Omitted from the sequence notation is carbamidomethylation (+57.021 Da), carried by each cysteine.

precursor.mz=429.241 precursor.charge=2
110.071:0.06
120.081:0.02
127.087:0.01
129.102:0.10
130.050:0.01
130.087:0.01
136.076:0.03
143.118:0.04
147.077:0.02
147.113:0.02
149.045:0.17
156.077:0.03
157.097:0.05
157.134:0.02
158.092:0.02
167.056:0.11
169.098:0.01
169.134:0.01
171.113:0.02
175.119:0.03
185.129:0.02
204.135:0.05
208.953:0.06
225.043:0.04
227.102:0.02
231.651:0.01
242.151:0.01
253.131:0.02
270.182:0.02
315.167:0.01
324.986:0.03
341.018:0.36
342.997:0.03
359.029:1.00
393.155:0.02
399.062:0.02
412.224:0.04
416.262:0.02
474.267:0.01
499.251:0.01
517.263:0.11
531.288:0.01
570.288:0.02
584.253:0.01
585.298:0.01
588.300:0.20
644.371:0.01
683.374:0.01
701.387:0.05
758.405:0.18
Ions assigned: y1 +K (147.113), y2 +G (204.135), y5 +SPE (517.263), y6 +A (588.300), y7 +I (701.387), y8 +G (758.405), b2 +VG (157.097), b3 +I (270.182), y1-NH3 (130.087), y3-H2O (315.167), y4-H2O (412.224), y5-H2O (499.251), y6-H2O (570.288), y7-H2O (683.374), a2 (129.102), internal GIA (242.151)
ID: VGIASPEGK (firm)
Modified residues: none
Calculated mass: 856.4654 Da
Share of listed intensity explained: 28%
Cleavages seen: 6 of 8
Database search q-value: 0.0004
From protein: 1,4-alpha-glucan branching enzyme (gbe1b, A0AB32T5K7)
Observed mass: 856.467 Da

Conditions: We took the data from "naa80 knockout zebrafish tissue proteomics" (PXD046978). The sample was obtained from Danio rerio. Recorded for this sample: material: gut; genotype: wild type. Proteolysis was carried out with trypsin. The instrument in this experiment was Orbitrap Exploris 480; ions were fragmented by HCD.